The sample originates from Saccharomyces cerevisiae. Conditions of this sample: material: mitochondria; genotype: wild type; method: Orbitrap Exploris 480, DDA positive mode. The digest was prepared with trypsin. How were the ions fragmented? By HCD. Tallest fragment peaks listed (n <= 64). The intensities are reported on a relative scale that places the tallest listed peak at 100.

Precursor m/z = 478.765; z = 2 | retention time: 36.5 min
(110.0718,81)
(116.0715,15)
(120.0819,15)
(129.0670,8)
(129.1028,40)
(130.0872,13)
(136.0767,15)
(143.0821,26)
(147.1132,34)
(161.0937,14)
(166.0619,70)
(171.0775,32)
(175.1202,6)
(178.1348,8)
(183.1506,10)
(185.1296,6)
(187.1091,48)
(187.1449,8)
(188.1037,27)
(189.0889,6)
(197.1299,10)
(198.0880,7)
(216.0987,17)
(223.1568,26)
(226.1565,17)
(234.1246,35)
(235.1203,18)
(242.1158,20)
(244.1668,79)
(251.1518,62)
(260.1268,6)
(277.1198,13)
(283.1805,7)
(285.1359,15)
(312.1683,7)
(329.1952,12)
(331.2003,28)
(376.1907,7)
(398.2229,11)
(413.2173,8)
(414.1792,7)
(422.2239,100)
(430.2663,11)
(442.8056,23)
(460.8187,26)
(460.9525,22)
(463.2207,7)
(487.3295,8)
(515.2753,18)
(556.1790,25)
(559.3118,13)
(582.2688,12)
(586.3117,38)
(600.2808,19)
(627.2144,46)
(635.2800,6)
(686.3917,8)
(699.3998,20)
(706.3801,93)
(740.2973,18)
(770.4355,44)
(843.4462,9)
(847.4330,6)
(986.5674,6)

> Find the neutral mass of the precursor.
M = (m/z − 1.00728) × 2 = 955.515 Da.

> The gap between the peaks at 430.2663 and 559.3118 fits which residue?
Observed difference: 129.0455. Matching residue: glutamate (E). Residue mass: 129.0426.

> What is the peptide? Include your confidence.
#1 IHFEVSPK	very strong

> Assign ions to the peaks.
  110.0718 immonium H
  120.0819 immonium F
  129.1028 y_1-H2O
  130.0872 y_1-NH3
  147.1132 y_1
  223.1568 a_2
  226.1565 y_2-H2O
  244.1668 y_2
  251.1518 b_2
  331.2003 y_3
  376.1907 int FEV
  398.2229 b_3
  413.2173 y_7-H2O++
  414.1792 int HFE
  422.2239 y_7++
  430.2663 y_4
  463.2207 int FEVS
  559.3118 y_5
  706.3801 y_6
  843.4462 y_7

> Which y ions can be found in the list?
y1, y2, y3, y4, y5, y6 and y7.